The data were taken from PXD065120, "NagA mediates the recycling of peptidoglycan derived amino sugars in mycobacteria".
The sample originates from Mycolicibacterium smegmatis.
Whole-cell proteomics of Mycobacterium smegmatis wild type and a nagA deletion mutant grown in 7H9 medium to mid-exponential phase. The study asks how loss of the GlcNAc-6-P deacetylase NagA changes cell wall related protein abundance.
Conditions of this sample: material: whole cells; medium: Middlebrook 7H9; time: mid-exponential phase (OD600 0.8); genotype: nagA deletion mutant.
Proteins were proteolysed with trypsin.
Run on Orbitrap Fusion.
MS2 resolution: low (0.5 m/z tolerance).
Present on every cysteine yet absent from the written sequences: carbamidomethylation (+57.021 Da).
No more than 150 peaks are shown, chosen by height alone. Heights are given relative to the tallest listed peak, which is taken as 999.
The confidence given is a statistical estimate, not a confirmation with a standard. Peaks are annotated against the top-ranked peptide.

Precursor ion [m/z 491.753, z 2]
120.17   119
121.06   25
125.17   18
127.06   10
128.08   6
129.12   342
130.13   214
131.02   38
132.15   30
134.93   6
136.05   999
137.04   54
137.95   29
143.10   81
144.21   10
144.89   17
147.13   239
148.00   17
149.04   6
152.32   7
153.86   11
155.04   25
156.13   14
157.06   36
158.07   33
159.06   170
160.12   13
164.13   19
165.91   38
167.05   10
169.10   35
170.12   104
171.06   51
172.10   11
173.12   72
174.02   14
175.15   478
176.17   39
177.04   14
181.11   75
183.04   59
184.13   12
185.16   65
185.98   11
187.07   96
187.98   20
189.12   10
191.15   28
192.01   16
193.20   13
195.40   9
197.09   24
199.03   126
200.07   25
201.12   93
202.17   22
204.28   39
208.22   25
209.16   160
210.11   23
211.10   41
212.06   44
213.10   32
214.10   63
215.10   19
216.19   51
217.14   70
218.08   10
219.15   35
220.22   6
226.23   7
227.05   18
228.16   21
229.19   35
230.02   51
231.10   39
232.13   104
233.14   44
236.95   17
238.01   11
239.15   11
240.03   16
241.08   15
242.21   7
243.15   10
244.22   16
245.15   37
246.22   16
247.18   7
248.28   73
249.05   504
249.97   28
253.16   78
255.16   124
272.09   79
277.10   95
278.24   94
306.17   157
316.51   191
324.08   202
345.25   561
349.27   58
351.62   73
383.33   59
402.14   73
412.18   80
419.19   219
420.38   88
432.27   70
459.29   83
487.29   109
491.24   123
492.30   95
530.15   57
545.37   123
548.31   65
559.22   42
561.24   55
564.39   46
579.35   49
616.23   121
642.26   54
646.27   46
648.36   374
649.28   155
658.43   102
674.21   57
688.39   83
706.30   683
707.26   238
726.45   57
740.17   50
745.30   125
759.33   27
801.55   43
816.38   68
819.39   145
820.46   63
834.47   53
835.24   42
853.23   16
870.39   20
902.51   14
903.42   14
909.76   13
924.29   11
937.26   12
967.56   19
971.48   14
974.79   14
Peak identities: immonium F (120.17) | y1-H2O (157.06) | y1 (175.15) | a2 (249.05) | y2-NH3 (255.16) | y2 (272.09) | b2 (277.10) | a3 (306.17) | y3-NH3 (402.14) | y3 (419.19) | y4 (548.31) | y5 (649.28) | y6 (706.30) | y6 iso1 (707.26) | y7 (819.39) | y7 iso1 (820.46)
Suggested sequence: YLGTEFPR
Estimated confidence: secure, 99%
Modifications: none; Chemical formula: C46H67N11O13; Calculated monoisotopic mass: 981.4920 Da; Share of listed intensity explained: 28%; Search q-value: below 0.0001; Organism: Mycolicibacterium smegmatis; Order taken from the database: none